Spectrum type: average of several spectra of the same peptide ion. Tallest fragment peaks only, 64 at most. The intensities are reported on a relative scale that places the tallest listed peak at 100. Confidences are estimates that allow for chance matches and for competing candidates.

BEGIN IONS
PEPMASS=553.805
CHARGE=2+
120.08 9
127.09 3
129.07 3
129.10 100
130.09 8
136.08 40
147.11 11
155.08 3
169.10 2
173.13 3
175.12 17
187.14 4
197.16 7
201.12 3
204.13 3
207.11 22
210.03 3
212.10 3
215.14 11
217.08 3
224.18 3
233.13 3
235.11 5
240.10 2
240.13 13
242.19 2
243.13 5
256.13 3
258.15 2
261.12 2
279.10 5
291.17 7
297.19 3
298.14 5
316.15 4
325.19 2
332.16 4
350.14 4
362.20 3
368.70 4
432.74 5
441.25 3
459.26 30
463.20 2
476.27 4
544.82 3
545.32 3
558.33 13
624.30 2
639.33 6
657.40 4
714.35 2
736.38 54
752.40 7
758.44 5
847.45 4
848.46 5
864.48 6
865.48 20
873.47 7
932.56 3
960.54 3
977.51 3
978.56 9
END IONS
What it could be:
* LEKPYAMVR | almost certain, 99%
PTMs: none | Molecular formula: C50H83N13O13S | Theoretical neutral mass: 1105.5954 Da | Backbone bonds with an ion: 5 of 8 | Residues whose order the peaks leave open: L1-E2, A6-V8
Labelled peaks: 736.38 y6, 136.08 immonium Y, 175.12 y1, 215.14 a2, 639.33 y5, 864.48 y7, 432.74 y7^2, 243.13 b2, 476.27 y4, 332.16 PYA internal, 847.45 y7-NH3, 368.70 y6^2, 463.20 PYAM internal

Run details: The sample comes from Escherichia coli. Which fragmentation method? HCD.